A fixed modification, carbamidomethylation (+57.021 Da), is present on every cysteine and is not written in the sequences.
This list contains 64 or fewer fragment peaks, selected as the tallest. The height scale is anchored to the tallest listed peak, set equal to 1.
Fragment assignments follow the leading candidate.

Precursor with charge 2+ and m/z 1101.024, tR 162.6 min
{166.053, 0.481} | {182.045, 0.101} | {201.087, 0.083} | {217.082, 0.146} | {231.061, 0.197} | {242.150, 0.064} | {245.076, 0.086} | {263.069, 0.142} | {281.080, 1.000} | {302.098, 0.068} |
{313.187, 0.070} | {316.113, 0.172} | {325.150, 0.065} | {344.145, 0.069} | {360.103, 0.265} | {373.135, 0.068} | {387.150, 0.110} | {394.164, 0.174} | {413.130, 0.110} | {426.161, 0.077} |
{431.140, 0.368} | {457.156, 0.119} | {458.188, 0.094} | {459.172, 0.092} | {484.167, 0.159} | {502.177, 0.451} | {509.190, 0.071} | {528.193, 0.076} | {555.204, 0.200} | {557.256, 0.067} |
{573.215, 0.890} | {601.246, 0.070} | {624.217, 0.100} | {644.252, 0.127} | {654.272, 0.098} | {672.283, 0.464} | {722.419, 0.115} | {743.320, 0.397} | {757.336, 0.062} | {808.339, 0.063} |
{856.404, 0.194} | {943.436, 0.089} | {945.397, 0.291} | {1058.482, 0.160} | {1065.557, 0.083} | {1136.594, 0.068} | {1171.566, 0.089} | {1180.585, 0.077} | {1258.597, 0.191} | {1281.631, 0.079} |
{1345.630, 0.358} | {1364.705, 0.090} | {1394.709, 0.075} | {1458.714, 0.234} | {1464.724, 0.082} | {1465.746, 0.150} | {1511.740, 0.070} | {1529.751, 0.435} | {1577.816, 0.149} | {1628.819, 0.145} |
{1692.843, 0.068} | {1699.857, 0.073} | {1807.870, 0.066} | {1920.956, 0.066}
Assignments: 166.053 (y1 +M[Oxidation]), 281.080 (y2 +D), 394.164 (y3 +L), 509.190 (y4 +D), 624.217 (y5 +D), 808.339 (y7 +AL), 945.397 (y8 +H), 1058.482 (y9 +I), 1171.566 (y10 +L), 1258.597 (y11 +S), 1345.630 (y12 +S), 1458.714 (y13 +L), 1529.751 (y14 +A), 1628.819 (y15 +V), 1699.857 (y16 +A), 231.061 (b2 +DD), 360.103 (b3 +E), 431.140 (b4 +A), 502.177 (b5 +A), 573.215 (b6 +A), 672.283 (b7 +V), 743.320 (b8 +A), 856.404 (b9 +L), 943.436 (b10 +S), 1464.724 (b15), 1577.816 (b16 +L), 1692.843 (b17 +D), 1807.870 (b18 +D), 1920.956 (b19 +L), 217.082 (y2-CH4SO), 263.069 (y2-H2O), 1281.631 (y12-CH4SO), 1394.709 (y13-CH4SO), 1465.746 (y14-CH4SO), 1511.740 (y14-H2O), 413.130 (b4-H2O), 484.167 (b5-H2O), 555.204 (b6-H2O), 654.272 (b7-H2O), 201.087 (int. EA), 242.150 (int. AAV), 245.076 (int. DE), 313.187 (int. AAAV), 316.113 (int. DEA), 344.145 (int. LDD), 387.150 (int. DEAA), 459.172 (int. DDLD)
ID: DDEAAAVALSSLIHALDDLDM[Oxidation]
Estimated confidence: very strong
Modified residues: oxidation on M21 | Formula: C92H149N23O37S | Calculated monoisotopic mass: 2200.0205 Da | From protein: X-ray repair cross-complementing protein 5 (XRCC5, P13010) | Residues: 369-389 | Species: Homo sapiens | Measured neutral mass: 2200.033 Da | Residues whose order the peaks leave open: none

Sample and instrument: The sample material stems from Homo sapiens. The sample: strain: SH-SY5Y; material: cells; genotype: tetracycline-inducible TrkA expression, induced; treatment: NGF with and without cycloheximide, unstimulated control (SILAC mix); method: Q Exactive, triple SILAC labelling; silac time points: 0 min, 120 min, 120 min with cycloheximide. Fragmentation type: HCD.